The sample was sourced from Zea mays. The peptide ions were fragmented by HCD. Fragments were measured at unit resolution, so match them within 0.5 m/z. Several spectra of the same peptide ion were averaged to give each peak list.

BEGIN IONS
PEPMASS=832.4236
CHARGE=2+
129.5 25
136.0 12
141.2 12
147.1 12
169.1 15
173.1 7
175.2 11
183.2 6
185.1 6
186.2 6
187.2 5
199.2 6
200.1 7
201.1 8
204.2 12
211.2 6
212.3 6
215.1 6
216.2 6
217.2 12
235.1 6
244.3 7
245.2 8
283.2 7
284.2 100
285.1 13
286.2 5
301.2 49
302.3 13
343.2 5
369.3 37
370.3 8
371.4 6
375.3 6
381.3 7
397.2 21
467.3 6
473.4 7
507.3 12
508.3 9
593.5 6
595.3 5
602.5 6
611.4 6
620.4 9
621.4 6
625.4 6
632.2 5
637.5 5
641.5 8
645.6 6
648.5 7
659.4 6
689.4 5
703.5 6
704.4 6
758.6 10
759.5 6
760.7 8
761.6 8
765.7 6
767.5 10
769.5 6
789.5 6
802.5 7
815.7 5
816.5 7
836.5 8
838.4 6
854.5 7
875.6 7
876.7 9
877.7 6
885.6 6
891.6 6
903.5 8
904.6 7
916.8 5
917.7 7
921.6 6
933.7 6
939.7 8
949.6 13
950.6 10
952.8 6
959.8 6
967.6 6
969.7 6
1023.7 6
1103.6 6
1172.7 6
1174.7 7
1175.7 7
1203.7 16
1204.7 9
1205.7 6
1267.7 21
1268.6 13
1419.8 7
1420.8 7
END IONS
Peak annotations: y1 147.1, y2 204.2, y3 301.2, y6 648.5, y7 2+ 381.3, y8 876.7, y9 1023.7, y11 1267.7, b2 169.1, b3 284.2, b4 397.2, b6 641.5, b8 903.5, y3-H2O 283.2, a2 141.2, a4 369.3, y8 iso1 877.7, y11 iso1 1268.6
Proposed peptides: {"PADLPFFDLM[Oxidation]SIPGK": 0.99}
Share of listed intensity explained: 37% | Order not shown by the fragments: P1-A2, P5-F6, M10-I12